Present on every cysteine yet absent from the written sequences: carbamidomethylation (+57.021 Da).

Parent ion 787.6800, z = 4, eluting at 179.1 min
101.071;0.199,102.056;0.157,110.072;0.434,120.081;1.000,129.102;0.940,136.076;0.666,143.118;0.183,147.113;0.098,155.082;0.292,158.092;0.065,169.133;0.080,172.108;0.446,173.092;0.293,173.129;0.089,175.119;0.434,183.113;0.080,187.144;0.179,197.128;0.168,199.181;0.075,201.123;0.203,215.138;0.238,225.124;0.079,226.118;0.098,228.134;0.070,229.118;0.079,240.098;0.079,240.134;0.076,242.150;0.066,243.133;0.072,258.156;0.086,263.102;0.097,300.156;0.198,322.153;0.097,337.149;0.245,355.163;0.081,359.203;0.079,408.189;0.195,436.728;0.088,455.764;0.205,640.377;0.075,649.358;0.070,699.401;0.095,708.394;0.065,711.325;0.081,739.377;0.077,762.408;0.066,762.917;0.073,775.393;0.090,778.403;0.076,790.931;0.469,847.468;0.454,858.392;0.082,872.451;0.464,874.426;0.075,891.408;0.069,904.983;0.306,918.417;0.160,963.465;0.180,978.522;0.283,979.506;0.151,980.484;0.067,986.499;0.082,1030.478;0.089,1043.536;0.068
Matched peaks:
175.119 → y1
640.377 → y6
455.764 → y8(2+)
762.408 → y14(2+)
790.931 → y15(2+)
847.468 → y16(2+)
904.983 → y17(2+)
978.522 → y18(2+)
215.138 → b2
708.394 → b6
158.092 → y1-NH3
197.128 → b2-H2O
187.144 → a2
101.071 → immonium Q
102.056 → immonium E
110.072 → immonium H
120.081 → immonium F
762.917 → y14(2+) iso1
Rank 1: ITVHKELELQFDLGNLLASDRNPPTGLR with an M+1 precursor
Confidence in the match: 90%
PTMs: none; Molecular formula: C139H228N40O43; Calculated monoisotopic mass: 3145.6884 Da; Share of listed intensity explained: 40%; Bond coverage: 10 of 27; From protein: Ribosome biogenesis regulatory protein homolog (RRS1, Q15050); Residues: 24-51; Species: Homo sapiens

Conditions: Biological source: Homo sapiens. Protease used: trypsin. Fragmented using HCD.